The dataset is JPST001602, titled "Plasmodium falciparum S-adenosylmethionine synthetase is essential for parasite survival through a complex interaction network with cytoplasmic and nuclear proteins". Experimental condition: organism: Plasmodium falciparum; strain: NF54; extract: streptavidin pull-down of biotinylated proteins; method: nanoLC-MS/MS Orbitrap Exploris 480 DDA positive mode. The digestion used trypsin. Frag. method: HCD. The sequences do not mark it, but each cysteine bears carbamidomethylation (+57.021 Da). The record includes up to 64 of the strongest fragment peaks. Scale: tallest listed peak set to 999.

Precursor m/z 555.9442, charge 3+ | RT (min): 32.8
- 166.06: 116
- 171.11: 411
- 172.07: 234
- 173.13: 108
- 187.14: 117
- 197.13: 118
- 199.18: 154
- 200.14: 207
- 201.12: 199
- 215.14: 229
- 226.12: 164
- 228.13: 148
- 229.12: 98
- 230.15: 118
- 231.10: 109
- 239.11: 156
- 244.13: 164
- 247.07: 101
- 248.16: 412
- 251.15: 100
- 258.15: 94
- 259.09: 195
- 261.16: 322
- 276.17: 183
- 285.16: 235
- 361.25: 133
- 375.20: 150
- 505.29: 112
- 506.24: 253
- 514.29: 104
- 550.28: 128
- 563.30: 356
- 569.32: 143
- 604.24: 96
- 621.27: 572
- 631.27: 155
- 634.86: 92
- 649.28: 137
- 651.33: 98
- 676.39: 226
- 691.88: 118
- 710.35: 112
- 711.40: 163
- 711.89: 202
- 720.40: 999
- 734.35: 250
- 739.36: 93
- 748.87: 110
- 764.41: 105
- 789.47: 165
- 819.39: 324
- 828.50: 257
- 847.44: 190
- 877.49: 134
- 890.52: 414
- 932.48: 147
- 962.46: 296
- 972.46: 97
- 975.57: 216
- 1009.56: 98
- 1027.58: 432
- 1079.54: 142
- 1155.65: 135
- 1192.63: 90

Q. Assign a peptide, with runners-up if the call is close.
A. GIEEFKDIIDMNNK - very strong

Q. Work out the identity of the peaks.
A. 171.11: b2+, 244.13: y2-NH3+, 261.16: y2+, 375.20: y3+, 506.24: y4+, 604.24: y5-NH3+, 621.27: y5+, 734.35: y6+, 739.36: y12-H2O++, 819.39: b7+, 847.44: y7+, 932.48: b8+, 962.46: y8+
Another precursor seems to contribute: GGIGNIQHTLISDITK/3 at m/z 556.31, with 228.13: b3+, 248.16: y2+, 285.16: b4+, 361.25: y3+, 563.30: y5+, 676.39: y6+, 890.52: y8+, 1027.58: y9+